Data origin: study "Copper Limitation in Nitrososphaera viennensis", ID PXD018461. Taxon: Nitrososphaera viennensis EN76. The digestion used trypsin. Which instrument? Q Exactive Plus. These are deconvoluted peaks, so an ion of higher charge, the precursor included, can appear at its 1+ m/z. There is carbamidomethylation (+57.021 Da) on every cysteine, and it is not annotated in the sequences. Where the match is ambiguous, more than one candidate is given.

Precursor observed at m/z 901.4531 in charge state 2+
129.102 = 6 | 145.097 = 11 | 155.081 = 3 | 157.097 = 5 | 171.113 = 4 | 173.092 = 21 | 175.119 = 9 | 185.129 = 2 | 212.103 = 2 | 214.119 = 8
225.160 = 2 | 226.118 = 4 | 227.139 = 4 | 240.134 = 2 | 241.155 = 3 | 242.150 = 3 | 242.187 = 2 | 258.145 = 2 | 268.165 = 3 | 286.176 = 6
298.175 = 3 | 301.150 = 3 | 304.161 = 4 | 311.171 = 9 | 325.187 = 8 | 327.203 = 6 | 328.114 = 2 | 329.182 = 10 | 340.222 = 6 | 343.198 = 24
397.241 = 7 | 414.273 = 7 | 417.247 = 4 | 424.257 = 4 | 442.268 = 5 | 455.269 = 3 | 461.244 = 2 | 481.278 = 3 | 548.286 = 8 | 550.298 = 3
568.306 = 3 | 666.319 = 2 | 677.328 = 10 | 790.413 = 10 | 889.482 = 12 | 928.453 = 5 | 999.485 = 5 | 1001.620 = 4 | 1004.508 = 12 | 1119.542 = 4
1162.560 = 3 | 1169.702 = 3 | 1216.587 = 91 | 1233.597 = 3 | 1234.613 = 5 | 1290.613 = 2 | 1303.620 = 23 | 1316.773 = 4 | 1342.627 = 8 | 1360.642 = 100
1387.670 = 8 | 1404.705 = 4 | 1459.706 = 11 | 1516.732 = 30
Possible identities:
  TAIGVGSPDDVIEMLER - 0.99
PTMs: none
Chemical formula: C76H128N20O28S
Monoisotopic mass: 1800.8928 Da
Explained intensity: 81%
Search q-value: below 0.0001
Protein: Luciferase-like monooxygenase family protein (NVIE_015060, A0A060HKE5)
Location: 305-321
Observed mass: 1800.892 Da
Ion assignments: internal GV-CO 129.102 | a(2) 145.097 | b(2)-H2O 155.081 | internal GV 157.097 | internal IG 171.113 | b(2) 173.092 | y(1) 175.119 | internal AI 185.129 | internal GVG 214.119 | internal AIG 242.150 | b(3)-H2O 268.165 | b(3) 286.176 | internal GVGS 301.150 | y(2) 304.161 | b(4)-H2O 325.187 | internal IGVG 327.203 | internal PDD 328.114 | b(4) 343.198 | a(5) 414.273 | y(3) 417.247 | b(5)-H2O 424.257 | b(5) 442.268 | b(6)-H2O 481.278 | y(4) 548.286 | b(7)-H2O 568.306 | y(5) 677.328 | y(6) 790.413 | y(7) 889.482 | y(8) 1004.508 | y(9) 1119.542 | y(10) 1216.587 | y(11) 1303.620 | y(12)-H2O 1342.627 | y(12) 1360.642 | y(13) 1459.706 | y(14) 1516.732